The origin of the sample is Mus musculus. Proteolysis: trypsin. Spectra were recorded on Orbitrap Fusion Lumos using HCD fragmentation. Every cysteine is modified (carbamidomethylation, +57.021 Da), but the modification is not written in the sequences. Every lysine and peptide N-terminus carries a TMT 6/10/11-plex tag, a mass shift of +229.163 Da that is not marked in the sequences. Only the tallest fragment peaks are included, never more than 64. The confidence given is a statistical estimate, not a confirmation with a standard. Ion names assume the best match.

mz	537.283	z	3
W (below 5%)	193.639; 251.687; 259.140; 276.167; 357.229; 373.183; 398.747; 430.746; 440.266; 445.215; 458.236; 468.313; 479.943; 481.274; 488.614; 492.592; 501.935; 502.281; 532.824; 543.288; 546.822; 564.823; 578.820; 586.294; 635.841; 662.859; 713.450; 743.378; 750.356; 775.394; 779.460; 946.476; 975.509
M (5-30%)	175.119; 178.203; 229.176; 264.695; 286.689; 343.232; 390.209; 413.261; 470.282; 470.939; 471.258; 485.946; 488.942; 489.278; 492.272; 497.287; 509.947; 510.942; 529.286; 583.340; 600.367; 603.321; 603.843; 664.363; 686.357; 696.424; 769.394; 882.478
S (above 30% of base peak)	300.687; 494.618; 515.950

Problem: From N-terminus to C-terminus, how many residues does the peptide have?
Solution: Peptide length = 11 residues.

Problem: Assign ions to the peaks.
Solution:
y1 +R 175.119
y2 +T 276.167
y3 +N 390.209
y4 +V 489.278
y5 +N 603.321
y6 +M(ox) 750.356
b1²⁺ +R 193.639
b3 +VD 600.367
b3²⁺ 300.687
b4 +L 713.450
b4²⁺ 357.229
b5²⁺ +M(ox) 430.746
y2-NH3 259.140
y3-NH3 373.183
y5-NH3 586.294
y6-CH4SO 686.357
y8-CH4SO 946.476
b2-NH3 468.313
b3-NH3 583.340
b4-NH3 696.424
parent-CH4SO³⁺ 515.950

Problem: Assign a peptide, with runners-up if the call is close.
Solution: RVDLM(ox)M(ox)NVNTR
Confidence: 0.99

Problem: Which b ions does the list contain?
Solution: b1, b3, b4 and b5.

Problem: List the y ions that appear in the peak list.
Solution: y1, y2, y3, y4, y5 and y6.

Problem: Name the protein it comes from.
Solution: Hydroxysteroid dehydrogenase-like protein 2 (Hsdl2, Q2TPA8), residues 117 to 127; number of other genes with the same peptide: 1.